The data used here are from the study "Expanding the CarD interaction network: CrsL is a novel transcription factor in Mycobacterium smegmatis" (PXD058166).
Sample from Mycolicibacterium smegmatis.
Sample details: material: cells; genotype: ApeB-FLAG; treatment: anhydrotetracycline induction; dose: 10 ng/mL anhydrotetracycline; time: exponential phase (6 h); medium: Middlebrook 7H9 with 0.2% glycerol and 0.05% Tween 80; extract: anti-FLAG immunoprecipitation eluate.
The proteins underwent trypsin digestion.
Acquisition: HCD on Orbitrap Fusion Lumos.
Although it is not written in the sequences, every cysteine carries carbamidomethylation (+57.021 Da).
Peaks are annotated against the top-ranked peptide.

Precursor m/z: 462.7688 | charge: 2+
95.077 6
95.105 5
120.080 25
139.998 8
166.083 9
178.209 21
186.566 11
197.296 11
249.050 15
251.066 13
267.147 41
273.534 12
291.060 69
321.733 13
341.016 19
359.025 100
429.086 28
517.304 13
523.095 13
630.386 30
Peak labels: 120.080 -> immonium F; 267.147 -> a2; 517.304 -> y5; 630.386 -> y6
Proposed peptide: FFLATAVR
Probability correct: 90%
Formula: C45H69N11O10 | Calculated monoisotopic mass: 923.5229 Da | Precursor mass error: +0.2 ppm | Share of listed intensity explained: 24% | Backbone bonds with an ion: 2 of 7 | Protein match: Spore protein YkvP/CgeB glycosyl transferase-like domain-containing protein (MSMEI_5810, I7FTP4) | Residues: 268-275 | Observed mass: 923.523 Da | Residues the ladder does not order: A4-R8